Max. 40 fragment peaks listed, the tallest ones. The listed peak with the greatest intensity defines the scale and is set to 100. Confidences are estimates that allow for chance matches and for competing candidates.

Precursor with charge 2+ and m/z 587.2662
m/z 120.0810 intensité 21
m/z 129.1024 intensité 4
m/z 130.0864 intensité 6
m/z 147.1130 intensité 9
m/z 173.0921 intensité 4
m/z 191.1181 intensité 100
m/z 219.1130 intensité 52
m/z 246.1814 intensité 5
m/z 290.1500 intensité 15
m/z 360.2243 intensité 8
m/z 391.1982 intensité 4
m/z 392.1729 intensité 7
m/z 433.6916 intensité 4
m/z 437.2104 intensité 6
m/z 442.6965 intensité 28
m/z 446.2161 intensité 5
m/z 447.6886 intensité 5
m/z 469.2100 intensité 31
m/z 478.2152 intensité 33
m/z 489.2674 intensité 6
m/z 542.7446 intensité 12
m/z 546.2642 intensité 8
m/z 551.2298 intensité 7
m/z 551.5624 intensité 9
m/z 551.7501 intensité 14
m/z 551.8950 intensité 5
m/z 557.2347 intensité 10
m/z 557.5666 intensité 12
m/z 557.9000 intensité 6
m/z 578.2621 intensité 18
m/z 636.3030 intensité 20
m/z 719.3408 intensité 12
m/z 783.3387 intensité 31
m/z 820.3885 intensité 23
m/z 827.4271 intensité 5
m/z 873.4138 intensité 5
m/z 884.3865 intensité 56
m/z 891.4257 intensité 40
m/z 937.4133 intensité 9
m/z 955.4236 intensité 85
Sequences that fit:
1. AFATM(ox)M(ox)ENVK (0.99)
PTMs: oxidation on M5 and oxidation on M6 | Elemental formula: C49H80N12O17S2 | Calculated monoisotopic mass: 1172.5206 Da | Mass error: -2.3 ppm | Backbone bonds with an ion: 9 of 9 | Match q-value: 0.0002 | Order not shown by the fragments: none
Fragment assignments: immonium F = 120.0810, y1-H2O = 129.1024, y1-NH3 = 130.0864, y1 = 147.1130, internal AT = 173.0921, a2 = 191.1181, b2 = 219.1130, y2 = 246.1814, b3 = 290.1500, y3 = 360.2243, b4 = 391.1982, y6++ = 392.1729, y7-H2O++ = 433.6916, y7++ = 442.6965, y8-CH4SO++ = 446.2161, y8-H2O++ = 469.2100, y8++ = 478.2152, y4 = 489.2674, y9-H2O++ = 542.7446, y9++ = 551.7501, p-H2O++ = 578.2621, y5 = 636.3030, y6-CH4SO = 719.3408, y6 = 783.3387, y7-CH4SO = 820.3885, y7 = 884.3865, y8-CH4SO = 891.4257, y8-H2O = 937.4133, y8 = 955.4236

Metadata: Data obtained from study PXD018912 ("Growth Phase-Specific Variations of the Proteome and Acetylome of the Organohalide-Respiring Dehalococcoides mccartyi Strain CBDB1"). Sample species: Dehalococcoides mccartyi CBDB1. Sample details: strain: CBDB1; material: cells; medium: carbonate-buffered synthetic medium with acetate, hydrogen and 1,2,3-trichlorobenzene. The peptides result from digestion with trypsin.